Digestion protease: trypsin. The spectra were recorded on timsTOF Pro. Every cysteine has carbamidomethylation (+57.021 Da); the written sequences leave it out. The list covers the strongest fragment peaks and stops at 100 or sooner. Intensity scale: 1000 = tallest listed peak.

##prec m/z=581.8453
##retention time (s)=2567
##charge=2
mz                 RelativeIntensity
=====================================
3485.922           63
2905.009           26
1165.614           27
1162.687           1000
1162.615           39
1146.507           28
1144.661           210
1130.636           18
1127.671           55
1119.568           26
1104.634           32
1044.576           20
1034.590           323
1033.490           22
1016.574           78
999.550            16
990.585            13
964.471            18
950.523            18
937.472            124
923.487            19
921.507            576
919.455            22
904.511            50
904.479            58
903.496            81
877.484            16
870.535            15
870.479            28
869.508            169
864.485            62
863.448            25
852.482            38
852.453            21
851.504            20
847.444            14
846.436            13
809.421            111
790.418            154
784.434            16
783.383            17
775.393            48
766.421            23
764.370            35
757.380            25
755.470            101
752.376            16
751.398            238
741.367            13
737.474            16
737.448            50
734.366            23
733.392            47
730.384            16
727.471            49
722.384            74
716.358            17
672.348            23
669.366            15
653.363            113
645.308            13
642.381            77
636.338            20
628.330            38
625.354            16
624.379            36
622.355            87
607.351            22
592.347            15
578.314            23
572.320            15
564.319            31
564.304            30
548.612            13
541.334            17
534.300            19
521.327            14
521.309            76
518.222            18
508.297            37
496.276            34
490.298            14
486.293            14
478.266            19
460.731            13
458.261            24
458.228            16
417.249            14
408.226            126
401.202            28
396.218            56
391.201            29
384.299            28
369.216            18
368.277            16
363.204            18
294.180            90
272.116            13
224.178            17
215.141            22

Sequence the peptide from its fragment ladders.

Neutral precursor mass: 1161.676 Da, from m/z 581.8453 at charge 2+.

y series, read from the C-terminus, starting from water plus a proton (19.018):
y2 294.180: +275.162 = a gap that could be F + K
y3 408.226: +114.046 = N
y4 521.309: +113.083 = L/I
y5 622.355: +101.046 = T
y6 751.398: +129.043 = E
y7 864.485: +113.087 = L/I
y8 921.507: +57.022 = G
y9 1034.590: +113.083 = L/I
MH+ - last y ion: 128.09 = K

b-ion ladder, read starting at the N-terminus, from a single proton (1.007):
b ion 541.334: +540.327 = an unassigned stretch
b ion 642.381: +101.047 = T
b ion 755.470: +113.089 = L/I
b ion 869.508: +114.038 = N
b ion 1016.574: +147.066 = F
The gap from the last b ion to the whole peptide (MH+, less water) is 128.10, which corresponds to K

For the matched peptide, KIGIETINFK, the calculated mass is 1161.676 Da. Telling L from I takes more than these masses.

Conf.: almost certain, 99%
Annotation:
- precursor, 1162.687
- y8, 921.507
- y9, 1034.590
- y6, 751.398
- b8, 869.508
- y3, 408.226
- b7, 755.470
- y2, 294.180
- y5, 622.355
- y8-H2O, 903.496
- b9, 1016.574
- b6, 642.381
- y4, 521.309
- y7, 864.485
- y8-NH3, 904.479
- b7-H2O, 737.448
- a7, 727.471
- y6-H2O, 733.392
- b8-NH3, 852.482
- b6-H2O, 624.379
- y3-NH3, 391.201
- int(GIET), 401.202
- y6-NH3, 734.366
- int(TI), 215.141
- b8-H2O, 851.504
- b2-H2O, 224.178
- b5, 541.334
- b6-NH3, 625.354
- b9-NH3, 999.550
- y7-NH3, 847.444